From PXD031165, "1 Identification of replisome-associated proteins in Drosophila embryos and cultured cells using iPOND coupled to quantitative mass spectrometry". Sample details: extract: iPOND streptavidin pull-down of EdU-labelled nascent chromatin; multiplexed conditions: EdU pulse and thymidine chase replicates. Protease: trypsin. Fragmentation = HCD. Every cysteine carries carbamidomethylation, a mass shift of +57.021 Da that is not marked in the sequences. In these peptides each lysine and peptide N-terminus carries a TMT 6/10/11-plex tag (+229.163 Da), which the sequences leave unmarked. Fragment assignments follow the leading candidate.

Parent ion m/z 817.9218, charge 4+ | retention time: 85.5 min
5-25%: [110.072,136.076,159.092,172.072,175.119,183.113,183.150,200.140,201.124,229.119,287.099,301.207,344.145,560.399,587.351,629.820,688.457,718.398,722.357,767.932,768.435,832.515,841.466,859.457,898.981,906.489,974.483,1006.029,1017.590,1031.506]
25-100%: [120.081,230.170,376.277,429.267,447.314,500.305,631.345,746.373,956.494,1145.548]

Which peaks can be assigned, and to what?
376.277 = y1; 447.314 = y2; 560.399 = y3; 688.457 = y5; 832.515 = y7; 1017.590 = y9; 587.351 = y10++; 718.398 = y12++; 767.932 = y13++; 841.466 = y14++; 898.981 = y15++; 956.494 = y16++; 1006.029 = y17++; 301.207 = b1; 429.267 = b2; 500.305 = b3; 631.345 = b4; 746.373 = b5; 859.457 = b6; 974.483 = b7; 1031.506 = b8; 1145.548 = b9; 172.072 = int(GN); 201.124 = int(DL-CO); 229.119 = int(DL); 287.099 = int(DGN); 344.145 = int(DLD); 120.081 = immonium F; 230.170 = intact tag; 768.435 = y13++ iso1

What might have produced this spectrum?
AQAMDLDGNLVDDFVFDRGQGSGALAK
Estimated confidence: 0.99